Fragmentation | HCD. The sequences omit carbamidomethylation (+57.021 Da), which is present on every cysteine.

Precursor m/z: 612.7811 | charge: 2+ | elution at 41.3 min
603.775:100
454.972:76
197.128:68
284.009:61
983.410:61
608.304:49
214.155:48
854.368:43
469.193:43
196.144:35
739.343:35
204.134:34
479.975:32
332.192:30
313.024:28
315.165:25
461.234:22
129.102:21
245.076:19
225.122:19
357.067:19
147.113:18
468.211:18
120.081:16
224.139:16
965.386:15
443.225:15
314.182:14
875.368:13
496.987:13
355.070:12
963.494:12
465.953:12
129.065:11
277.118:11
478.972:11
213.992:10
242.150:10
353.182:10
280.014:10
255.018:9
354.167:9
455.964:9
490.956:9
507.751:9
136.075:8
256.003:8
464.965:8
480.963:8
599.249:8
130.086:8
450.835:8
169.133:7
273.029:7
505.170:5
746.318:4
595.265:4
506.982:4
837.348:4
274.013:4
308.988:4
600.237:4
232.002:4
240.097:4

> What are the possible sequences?
QIEDMFEQGK
Conf.: very strong
Other contenders: none found

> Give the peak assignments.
[(120.081, "F immonium"), (129.102, "y1-H2O"), (130.086, "y1-NH3"), (147.113, "y1"), (204.134, "y2"), (214.155, "a2"), (224.139, "b2-H2O"), (225.122, "b2-NH3"), (242.150, "b2"), (245.076, "internal ED"), (277.118, "internal FE"), (314.182, "y3-H2O"), (315.165, "y3-NH3"), (332.192, "y3"), (353.182, "b3-H2O"), (354.167, "b3-NH3"), (443.225, "y4-H2O"), (461.234, "y4"), (468.211, "b4-H2O"), (469.193, "b4-NH3"), (599.249, "b5-H2O"), (600.237, "b5-NH3"), (603.775, "precursor-H2O²⁺"), (608.304, "y5"), (739.343, "y6"), (746.318, "b6-H2O"), (837.348, "y7-NH3"), (854.368, "y7"), (875.368, "b7-H2O"), (983.410, "y8")]